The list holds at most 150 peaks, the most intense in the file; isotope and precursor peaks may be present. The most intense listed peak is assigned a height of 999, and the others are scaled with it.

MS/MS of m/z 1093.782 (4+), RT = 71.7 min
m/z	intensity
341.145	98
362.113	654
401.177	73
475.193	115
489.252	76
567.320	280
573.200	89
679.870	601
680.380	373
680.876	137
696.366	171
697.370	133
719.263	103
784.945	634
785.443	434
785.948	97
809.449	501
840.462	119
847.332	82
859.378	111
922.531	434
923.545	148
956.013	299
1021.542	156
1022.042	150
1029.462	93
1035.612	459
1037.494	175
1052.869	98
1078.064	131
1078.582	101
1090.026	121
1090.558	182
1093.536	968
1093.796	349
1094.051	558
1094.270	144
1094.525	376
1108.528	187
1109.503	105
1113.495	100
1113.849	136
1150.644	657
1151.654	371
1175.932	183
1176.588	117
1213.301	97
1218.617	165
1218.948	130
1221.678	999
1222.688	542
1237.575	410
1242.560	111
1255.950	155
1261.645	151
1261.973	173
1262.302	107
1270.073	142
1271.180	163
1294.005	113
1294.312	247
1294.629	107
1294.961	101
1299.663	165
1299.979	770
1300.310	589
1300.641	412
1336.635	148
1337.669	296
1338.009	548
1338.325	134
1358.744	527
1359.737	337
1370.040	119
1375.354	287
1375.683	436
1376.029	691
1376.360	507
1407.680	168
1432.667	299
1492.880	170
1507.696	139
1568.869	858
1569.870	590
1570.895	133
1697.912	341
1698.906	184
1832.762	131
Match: SC(+57.02)NLDEQQELVERDDEKQLMNVEPIHADILLETYKR as its M+1 isotope
Est. probability: 35%
Close rivals: SC(+57.02)NLDEQQ(+0.98)ELVERDDEKQLMNVEPIHADILLETYKR, 25%; SC(+57.02)NLDEQQELVERDDEKQ(+0.98)LMNVEPIHADILLETYKR, 15%; SC(+57.02)NLDEQ(+0.98)QELVERDDEKQLMNVEPIHADILLETYKR, 15%
Species: Homo sapiens | Precursor neutral mass: 4371.099 Da (M+1 peak)
Labelled peaks (best match): 567.320 [y4] | 696.366 [y5] | 809.449 [y6] | 922.531 [y7] | 1035.612 [y8] | 1150.644 [y9] | 1221.678 [y10] | 1358.744 [y11] | 679.870 [y11^2+] | 1568.869 [y13] | 784.945 [y13^2+] | 1697.912 [y14] | 956.013 [y16^2+] | 1021.542 [y17^2+] | 1078.064 [y18^2+] | 1299.663 [y32^3+] | 1375.354 [y34^3+] | 362.113 [b3] | 475.193 [b4] | 719.263 [b6] | 847.332 [b7] | 840.462 [y14-H2O^2+] | 573.200 [b5-NH3] | 1093.536 [p^4+] | 401.177 [ERD internal] | 697.370 [y5 isotope] | 785.443 [y13^2+ isotope] | 785.948 [y13^2+ 2nd isotope] | 1022.042 [y17^2+ isotope] | 1093.796 [p^4+ isotope] | 1094.051 [p^4+ 2nd isotope] | 1151.654 [y9 isotope] | 1222.688 [y10 isotope] | 1359.737 [y11 isotope] | 1375.683 [y34^3+ isotope] | 1376.029 [y34^3+ 2nd isotope] | 1376.360 [y34^3+ 3rd isotope] | 1569.870 [y13 isotope] | 1698.906 [y14 isotope]

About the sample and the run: Sample organism: Homo sapiens. Enzyme used for proteolysis: trypsin. Ions fragmented via HCD.